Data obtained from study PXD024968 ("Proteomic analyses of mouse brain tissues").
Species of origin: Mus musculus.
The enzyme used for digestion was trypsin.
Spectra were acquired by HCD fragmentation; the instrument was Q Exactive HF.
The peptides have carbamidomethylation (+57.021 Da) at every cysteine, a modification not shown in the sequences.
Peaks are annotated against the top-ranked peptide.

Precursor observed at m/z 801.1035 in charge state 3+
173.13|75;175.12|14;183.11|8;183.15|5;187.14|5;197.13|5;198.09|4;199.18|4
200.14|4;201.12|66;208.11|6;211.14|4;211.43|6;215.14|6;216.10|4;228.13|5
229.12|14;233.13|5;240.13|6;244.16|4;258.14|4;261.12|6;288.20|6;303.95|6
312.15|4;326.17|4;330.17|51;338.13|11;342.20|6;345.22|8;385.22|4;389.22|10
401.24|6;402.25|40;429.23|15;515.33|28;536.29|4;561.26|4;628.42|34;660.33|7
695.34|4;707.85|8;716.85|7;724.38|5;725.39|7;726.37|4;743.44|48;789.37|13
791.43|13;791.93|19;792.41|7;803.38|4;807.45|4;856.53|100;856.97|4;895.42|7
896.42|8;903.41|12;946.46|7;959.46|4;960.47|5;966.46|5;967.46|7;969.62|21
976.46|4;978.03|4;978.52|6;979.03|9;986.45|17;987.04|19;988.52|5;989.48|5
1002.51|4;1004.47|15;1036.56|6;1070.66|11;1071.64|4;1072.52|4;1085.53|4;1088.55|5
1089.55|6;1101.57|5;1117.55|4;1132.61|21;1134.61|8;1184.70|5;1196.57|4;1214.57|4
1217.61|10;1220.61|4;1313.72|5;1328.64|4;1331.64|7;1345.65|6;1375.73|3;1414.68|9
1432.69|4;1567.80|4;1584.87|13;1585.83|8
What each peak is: 175.12 y1 +R | 288.20 y2 +L | 345.22 y3 +G | 402.25 y4 +G | 515.33 y5 +L | 628.42 y6 +I | 743.44 y7 +D | 856.53 y8 +L | 969.62 y9 +I | 1070.66 y10 +T | 1184.70 y11 +N | 1313.72 y12 +E | 1584.87 y15 +GDV | 856.97 y16 2+ +K | 987.04 y18 2+ +PY | 1036.56 y19 2+ +V | 201.12 b2 +TV | 330.17 b3 +E | 429.23 b4 +V | 989.48 b9 | 1088.55 b10 +V | 1217.61 b11 +E | 1331.64 b12 +N | 1432.69 b13 +T | 716.85 b13 2+ | 385.22 y4-NH3 | 1567.80 y15-NH3 | 978.03 y18-H2O 2+ | 978.52 y18-NH3 2+ | 183.11 b2-H2O | 312.15 b3-H2O | 1414.68 b13-H2O | 707.85 b13-H2O 2+ | 173.13 a2 | 401.24 a4 | 187.14 TI-CO internal | 197.13 VP internal | 198.09 NT-H2O internal | 215.14 TI internal | 216.10 NT internal | 228.13 LGG internal | 229.12 VE internal | 233.13 PY-CO internal | 261.12 PY internal | 326.17 EVP internal | 342.20 ILD internal | 389.22 PYK internal | 561.26 PYKGD internal | 660.33 PYKGDV internal | 1089.55 b10 iso1
Sequence: TVEVPYKGDVENTILDILGGLR
Chance of being right: 99%
Not ruled out: none in contention
Mods: none | Chemical formula: C107H177N27O35 | Theoretical neutral mass: 2400.2900 Da | Cleavages seen: 18 of 21 | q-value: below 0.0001 | Source protein: GMP reductase 1 (Gmpr, Q9DCZ1) | Protein positions: 292-313 | Observed mass: 2400.289 Da